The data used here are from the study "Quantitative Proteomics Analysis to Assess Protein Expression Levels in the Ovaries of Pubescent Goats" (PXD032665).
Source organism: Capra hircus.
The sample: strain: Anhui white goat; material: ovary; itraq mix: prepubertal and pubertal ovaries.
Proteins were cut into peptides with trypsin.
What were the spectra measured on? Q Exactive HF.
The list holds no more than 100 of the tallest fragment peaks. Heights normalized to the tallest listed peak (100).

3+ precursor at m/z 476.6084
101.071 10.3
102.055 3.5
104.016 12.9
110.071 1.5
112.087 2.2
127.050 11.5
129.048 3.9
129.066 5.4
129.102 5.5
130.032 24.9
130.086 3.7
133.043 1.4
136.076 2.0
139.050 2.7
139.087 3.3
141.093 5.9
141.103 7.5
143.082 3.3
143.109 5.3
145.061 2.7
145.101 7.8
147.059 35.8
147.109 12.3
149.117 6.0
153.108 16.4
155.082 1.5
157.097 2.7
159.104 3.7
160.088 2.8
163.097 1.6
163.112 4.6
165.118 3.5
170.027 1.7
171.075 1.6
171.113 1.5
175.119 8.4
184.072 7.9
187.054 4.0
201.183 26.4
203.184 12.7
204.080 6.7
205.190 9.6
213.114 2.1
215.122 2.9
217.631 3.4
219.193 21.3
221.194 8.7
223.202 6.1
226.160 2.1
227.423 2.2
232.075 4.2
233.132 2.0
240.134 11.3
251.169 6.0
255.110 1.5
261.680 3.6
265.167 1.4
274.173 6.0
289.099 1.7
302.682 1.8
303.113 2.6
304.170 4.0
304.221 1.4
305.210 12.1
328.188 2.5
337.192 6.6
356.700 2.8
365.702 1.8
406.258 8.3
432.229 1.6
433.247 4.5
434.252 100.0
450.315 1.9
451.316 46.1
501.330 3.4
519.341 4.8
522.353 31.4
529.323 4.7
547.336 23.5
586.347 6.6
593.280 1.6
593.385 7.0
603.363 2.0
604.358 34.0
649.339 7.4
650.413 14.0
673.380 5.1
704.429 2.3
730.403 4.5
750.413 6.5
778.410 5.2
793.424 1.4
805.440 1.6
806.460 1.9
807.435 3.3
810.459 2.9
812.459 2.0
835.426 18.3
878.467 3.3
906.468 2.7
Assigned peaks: 451.316 y1 +K(+304.21) | 226.160 y1++ | 522.353 y2 +A | 261.680 y2++ | 593.385 y3 +A | 650.413 y4 +G | 434.252 b1 +(+304.21)-E | 547.336 b2 +L | 604.358 b3 +G | 778.410 b4 +C(+71.04) | 835.426 b5 +G | 906.468 b6 +A | 807.435 y5-NH3 | 529.323 b2-H2O | 586.347 b3-H2O | 406.258 a1 | 519.341 a2 | 750.413 a4 | 878.467 a6 | 101.071 int. GA-CO | 129.066 int. GA | 143.082 int. AA | 171.113 int. LG | 204.080 int. GC(+71.04)-CO | 232.075 int. GC(+71.04) | 303.113 int. C(+71.04)GA | 102.055 E immonium | 305.210 cleaved tag
Match: (+304.21)-ELGC(+71.04)GAAK(+304.21)
Estimated confidence: 90%
Modified residues: an iTRAQ 8-plex tag on the N-terminus, propionamide on C4 and an iTRAQ 8-plex tag on K8
Elemental formula: C47[13C]14H106N16[15N]2O18S
Theoretical neutral mass: 1426.8064 Da
Precursor neutral mass: 1426.803 Da
Order not fixed by the main ion series: none